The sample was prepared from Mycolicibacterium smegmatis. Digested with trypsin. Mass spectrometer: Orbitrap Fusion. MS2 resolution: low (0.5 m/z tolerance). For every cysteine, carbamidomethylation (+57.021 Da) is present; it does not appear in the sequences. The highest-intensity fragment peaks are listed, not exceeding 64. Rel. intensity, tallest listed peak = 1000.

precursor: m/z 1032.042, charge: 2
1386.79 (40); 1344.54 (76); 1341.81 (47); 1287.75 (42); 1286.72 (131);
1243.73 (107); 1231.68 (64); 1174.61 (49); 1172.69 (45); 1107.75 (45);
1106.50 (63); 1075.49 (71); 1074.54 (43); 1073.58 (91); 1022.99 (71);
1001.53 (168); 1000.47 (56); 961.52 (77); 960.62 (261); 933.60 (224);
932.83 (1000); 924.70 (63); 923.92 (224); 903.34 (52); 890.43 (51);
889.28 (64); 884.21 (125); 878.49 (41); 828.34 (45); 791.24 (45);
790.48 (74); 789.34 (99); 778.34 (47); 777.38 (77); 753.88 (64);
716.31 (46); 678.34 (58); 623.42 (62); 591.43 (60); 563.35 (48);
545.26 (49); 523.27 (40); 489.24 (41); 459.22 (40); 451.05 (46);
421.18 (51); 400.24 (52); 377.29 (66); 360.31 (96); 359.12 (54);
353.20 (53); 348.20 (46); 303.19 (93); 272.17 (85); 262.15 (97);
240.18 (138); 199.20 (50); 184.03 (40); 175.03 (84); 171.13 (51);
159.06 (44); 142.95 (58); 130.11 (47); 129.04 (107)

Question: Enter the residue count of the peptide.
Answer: Number of residues: 19.

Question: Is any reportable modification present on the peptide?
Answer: Negative.

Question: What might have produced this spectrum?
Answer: AAEKYDVNVIGLTLSGEQR [confident, 99%]

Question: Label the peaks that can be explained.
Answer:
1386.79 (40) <unknown>; 1344.54 (76) <unknown>; 1341.81 (47) <unknown>; 1287.75 (42) <y(12) isotope>; 1286.72 (131) <y(12)>;
1243.73 (107) <unknown>; 1231.68 (64) <unknown>; 1174.61 (49) <unknown>; 1172.69 (45) <y(11)>; 1107.75 (45) <unknown>;
1106.50 (63) <unknown>; 1075.49 (71) <unknown>; 1074.54 (43) <y(10) isotope>; 1073.58 (91) <y(10)>; 1022.99 (71) <unknown>;
1001.53 (168) <unknown>; 1000.47 (56) <unknown>; 961.52 (77) <y(9) isotope>; 960.62 (261) <y(9)>; 933.60 (224) <unknown>;
932.83 (1000) <unknown>; 924.70 (63) <unknown>; 923.92 (224) <unknown>; 903.34 (52) <unknown>; 890.43 (51) <unknown>;
889.28 (64) <unknown>; 884.21 (125) <unknown>; 878.49 (41) <unknown>; 828.34 (45) <unknown>; 791.24 (45) <unknown>;
790.48 (74) <unknown>; 789.34 (99) <unknown>; 778.34 (47) <b(7) isotope>; 777.38 (77) <b(7)>; 753.88 (64) <unknown>;
716.31 (46) <unknown>; 678.34 (58) <b(6)>; 623.42 (62) <unknown>; 591.43 (60) <unknown>; 563.35 (48) <b(5)>;
545.26 (49) <b(5)-H2O>; 523.27 (40) <unknown>; 489.24 (41) <y(4)>; 459.22 (40) <unknown>; 451.05 (46) <unknown>;
421.18 (51) <unknown>; 400.24 (52) <b(4)>; 377.29 (66) <unknown>; 360.31 (96) <unknown>; 359.12 (54) <unknown>;
353.20 (53) <unknown>; 348.20 (46) <unknown>; 303.19 (93) <y(2)>; 272.17 (85) <b(3)>; 262.15 (97) <unknown>;
240.18 (138) <unknown>; 199.20 (50) <unknown>; 184.03 (40) <unknown>; 175.03 (84) <y(1)>; 171.13 (51) <unknown>;
159.06 (44) <unknown>; 142.95 (58) <b(2)>; 130.11 (47) <unknown>; 129.04 (107) <unknown>

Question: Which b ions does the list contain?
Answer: b2, b3, b4, b5, b6 and b7.

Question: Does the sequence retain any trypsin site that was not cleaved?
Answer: Yes, 1; the enzyme did not cut after K4.

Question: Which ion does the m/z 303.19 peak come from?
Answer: The peak at m/z 303.19 is the ion y(2), which here means the last 2 residues (QR), charge 1+.